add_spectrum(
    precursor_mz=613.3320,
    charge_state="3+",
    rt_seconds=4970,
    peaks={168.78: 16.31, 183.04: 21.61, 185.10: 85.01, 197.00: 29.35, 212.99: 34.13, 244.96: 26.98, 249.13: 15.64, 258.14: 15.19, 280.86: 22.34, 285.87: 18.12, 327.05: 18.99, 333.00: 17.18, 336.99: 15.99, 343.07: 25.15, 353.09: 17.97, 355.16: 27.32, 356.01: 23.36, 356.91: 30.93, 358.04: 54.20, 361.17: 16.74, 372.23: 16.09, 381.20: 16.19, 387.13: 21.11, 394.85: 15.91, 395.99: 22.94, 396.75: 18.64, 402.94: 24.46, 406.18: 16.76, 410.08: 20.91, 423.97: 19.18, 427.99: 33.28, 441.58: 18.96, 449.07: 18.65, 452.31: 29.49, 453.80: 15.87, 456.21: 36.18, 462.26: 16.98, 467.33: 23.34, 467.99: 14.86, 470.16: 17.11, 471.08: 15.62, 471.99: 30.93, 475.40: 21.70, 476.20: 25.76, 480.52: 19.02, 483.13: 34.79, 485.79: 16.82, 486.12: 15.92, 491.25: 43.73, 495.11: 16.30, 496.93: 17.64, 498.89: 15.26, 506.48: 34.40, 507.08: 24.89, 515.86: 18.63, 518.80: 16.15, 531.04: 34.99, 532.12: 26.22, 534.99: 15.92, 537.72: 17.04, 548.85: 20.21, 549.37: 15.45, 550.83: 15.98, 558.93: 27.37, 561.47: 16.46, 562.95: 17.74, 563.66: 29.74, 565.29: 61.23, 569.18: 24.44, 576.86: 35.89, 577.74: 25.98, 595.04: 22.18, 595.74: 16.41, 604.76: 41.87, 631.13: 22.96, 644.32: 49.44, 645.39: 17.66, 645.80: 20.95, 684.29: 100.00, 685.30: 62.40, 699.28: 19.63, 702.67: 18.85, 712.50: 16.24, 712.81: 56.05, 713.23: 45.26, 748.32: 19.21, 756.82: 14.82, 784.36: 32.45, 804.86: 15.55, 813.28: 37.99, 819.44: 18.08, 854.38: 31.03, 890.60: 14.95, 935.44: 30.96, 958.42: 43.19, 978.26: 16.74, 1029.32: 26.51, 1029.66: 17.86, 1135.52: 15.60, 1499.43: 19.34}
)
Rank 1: LVNSPGSFTSYTKPIAR (90%)
Chemical formula: C83H132N22O25 | Theoretical neutral mass: 1836.9734 Da | Precursor mass error: +0.4 ppm | Share of listed intensity explained: 14% | Cleavages seen: 6 of 16 | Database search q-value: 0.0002 | Protein: ABC transporter substrate-binding protein (H16_A2642, Q0K8E7) | Measured neutral mass: 1836.974 Da
Peak identities: 185.10 [a2]; 712.81 [y13++]; 813.28 [y15++]; 456.21 [y4]; 212.99 [b2]; 935.44 [y8]; 452.31 [b9++]; 327.05 [b3]; 518.80 [y9++]; 756.82 [y14++]

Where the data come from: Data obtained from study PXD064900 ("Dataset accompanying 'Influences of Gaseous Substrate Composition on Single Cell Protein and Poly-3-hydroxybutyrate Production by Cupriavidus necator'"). Sample source (organism): Cupriavidus necator H16. Cell lysis and trypsin digestion by pressure cycling; nanoLC 240 min on Ultimate 3000 with Orbitrap Fusion Lumos, data-dependent OT-IT acquisition; label-free quantification in Proteome Discoverer. Digestion protease: trypsin. Instrument used: Orbitrap Fusion Lumos. Expect fragment mass errors of up to 0.5 m/z.